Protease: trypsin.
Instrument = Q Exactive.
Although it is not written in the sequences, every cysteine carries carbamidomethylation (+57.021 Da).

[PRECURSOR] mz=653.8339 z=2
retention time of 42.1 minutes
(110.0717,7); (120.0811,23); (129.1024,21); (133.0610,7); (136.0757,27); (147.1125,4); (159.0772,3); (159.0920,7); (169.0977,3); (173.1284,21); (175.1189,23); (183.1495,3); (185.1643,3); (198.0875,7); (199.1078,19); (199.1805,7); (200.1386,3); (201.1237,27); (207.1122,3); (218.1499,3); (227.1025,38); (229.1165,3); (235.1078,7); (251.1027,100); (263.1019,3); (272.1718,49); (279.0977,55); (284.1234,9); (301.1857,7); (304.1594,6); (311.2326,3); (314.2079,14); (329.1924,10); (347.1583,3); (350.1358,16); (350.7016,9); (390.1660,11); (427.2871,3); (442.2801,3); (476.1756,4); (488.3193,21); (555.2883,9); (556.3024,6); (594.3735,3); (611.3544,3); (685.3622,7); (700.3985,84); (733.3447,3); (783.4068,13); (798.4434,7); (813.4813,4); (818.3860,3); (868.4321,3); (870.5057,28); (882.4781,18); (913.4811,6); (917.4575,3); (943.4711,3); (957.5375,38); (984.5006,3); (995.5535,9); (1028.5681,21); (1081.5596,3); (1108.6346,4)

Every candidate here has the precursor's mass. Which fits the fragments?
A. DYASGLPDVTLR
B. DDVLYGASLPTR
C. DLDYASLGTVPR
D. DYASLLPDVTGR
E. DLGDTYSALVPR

The answer is DYASGLPDVTLR, option A. b and y ion matches: 10 for A, 1 for B, 3 for C, 6 for D and 3 for E.

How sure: 0.99
Fragment assignments: 136.0757 -> imm. Y | 159.0772 -> internal AS | 173.1284 -> internal VT-CO | 175.1189 -> y1+ | 201.1237 -> internal VT | 207.1122 -> internal YA-CO | 235.1078 -> internal YA | 251.1027 -> a2+ | 279.0977 -> b2+ | 314.2079 -> internal VTL | 350.1358 -> b3+ | 350.7016 -> y6++ | 476.1756 -> b5-H2O+ | 488.3193 -> y4+ | 700.3985 -> y6+ | 813.4813 -> y7+ | 870.5057 -> y8+ | 957.5375 -> y9+ | 1028.5681 -> y10+